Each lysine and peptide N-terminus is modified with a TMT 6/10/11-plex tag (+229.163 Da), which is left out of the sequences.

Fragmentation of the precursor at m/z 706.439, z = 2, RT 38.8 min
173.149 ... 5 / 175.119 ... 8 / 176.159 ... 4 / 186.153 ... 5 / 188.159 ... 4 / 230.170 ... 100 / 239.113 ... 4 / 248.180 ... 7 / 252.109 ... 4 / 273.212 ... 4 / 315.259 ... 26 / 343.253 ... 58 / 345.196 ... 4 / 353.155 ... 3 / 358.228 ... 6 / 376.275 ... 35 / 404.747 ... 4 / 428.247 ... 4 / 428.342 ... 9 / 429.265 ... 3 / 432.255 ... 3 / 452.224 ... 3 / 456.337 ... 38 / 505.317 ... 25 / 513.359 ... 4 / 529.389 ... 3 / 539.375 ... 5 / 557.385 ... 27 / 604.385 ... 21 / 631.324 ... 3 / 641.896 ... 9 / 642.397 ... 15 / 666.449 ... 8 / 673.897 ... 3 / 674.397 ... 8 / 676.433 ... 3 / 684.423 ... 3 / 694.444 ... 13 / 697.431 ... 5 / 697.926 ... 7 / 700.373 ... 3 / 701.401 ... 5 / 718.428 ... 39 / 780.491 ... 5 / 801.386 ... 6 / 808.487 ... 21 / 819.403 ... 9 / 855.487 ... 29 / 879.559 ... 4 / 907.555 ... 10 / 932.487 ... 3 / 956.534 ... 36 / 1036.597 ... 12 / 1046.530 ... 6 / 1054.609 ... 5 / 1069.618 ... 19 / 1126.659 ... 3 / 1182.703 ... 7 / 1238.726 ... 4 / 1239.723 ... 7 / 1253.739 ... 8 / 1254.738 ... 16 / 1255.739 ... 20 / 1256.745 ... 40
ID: LITHNVEK
ID confidence: confident
Modified residues: only the fixed ones
Chemical formula: C58[13C]8H112N14[15N]2O17
Bonds covered: 7 of 7
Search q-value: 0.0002
Organism: Drosophila melanogaster
Ion assignments:
376.275,y1 +K
505.317,y2 +E
604.385,y3 +V
718.428,y4 +N
855.487,y5 +H
428.247,y5^2
956.534,y6 +T
1069.618,y7 +I
343.253,b1 +L
456.337,b2 +I
557.385,b3 +T
694.444,b4 +H
808.487,b5 +N
404.747,b5^2
907.555,b6 +V
1036.597,b7 +E
701.401,y4-NH3
539.375,b3-H2O
676.433,b4-H2O
315.259,a1
428.342,a2
529.389,a3
666.449,a4
780.491,a5
879.559,a6
697.431,parent-H2O^2
697.926,parent-NH3^2
239.113,int TH
252.109,int HN
353.155,int THN
452.224,int THNV
230.170,whole tag

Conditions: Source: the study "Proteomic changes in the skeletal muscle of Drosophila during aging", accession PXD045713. Taxon: Drosophila melanogaster. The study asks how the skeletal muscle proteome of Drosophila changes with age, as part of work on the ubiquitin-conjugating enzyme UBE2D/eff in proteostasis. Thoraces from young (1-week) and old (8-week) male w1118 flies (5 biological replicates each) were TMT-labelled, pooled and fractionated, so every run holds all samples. Conditions of this sample: run type: fraction series; strain: w1118; material: thorax (skeletal muscle), male; mixed conditions: age 1 week and 8 weeks; fraction: 1. The protease here was trypsin. The peptide ions were fragmented by HCD; the mass spectrometer was Orbitrap Fusion.